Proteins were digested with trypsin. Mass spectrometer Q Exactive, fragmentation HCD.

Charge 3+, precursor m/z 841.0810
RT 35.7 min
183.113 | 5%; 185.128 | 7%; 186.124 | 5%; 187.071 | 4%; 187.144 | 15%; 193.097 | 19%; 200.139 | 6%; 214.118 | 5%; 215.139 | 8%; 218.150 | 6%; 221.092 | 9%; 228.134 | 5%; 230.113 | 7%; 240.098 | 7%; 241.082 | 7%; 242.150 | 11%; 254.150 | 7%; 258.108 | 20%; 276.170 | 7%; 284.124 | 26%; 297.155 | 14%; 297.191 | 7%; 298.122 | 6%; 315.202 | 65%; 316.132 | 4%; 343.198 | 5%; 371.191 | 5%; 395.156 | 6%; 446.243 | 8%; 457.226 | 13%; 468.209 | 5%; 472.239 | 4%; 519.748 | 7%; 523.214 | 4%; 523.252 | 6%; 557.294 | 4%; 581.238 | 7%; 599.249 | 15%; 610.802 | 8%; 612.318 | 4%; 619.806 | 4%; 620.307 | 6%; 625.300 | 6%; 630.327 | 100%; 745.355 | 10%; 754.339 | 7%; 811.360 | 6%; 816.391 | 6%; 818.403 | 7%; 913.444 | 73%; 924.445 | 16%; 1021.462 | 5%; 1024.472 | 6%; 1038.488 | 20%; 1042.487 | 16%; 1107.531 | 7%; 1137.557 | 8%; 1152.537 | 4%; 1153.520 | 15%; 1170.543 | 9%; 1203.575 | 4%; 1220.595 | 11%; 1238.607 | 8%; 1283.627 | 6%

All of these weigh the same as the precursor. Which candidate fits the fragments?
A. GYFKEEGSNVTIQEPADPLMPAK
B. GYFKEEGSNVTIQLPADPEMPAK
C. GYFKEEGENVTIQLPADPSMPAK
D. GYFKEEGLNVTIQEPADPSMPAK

The answer is D. Number of matched b and y ions: 9 for A, 9 for B, 15 for C and 22 for D.

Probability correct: 0.99
Marked peaks: int. NV-CO 186.124 | int. EG 187.071 | int. TI-CO 187.144 | a2 193.097 | y2-H2O 200.139 | int. NV 214.118 | int. TI 215.139 | y2 218.150 | b2 221.092 | int. LN 228.134 | int. QE-CO 230.113 | int. QE-H2O 240.098 | int. IQ 242.150 | int. QE 258.108 | int. FK 276.170 | int. PAD 284.124 | y3-H2O 297.191 | int. PSM-H2O 298.122 | y3 315.202 | int. PSM 316.132 | int. TIQ 343.198 | int. IQE 371.191 | y4 446.243 | y9++ 457.226 | int. PADPS 468.209 | int. TIQE 472.239 | b9++ 519.748 | int. PADPSM 599.249 | b11-H2O++ 610.802 | y6-H2O 612.318 | b11++ 619.806 | b11++ iso1 620.307 | b5 625.300 | y6 630.327 | y7 745.355 | b6 754.339 | b7 811.360 | y8 816.391 | y9 913.444 | b8 924.445 | b9-NH3 1021.462 | y10-H2O 1024.472 | b9 1038.488 | y10 1042.487 | b10 1137.557 | b21++ 1152.537 | y11-NH3 1153.520 | y11 1170.543 | b11-H2O 1220.595 | b11 1238.607 | y12 1283.627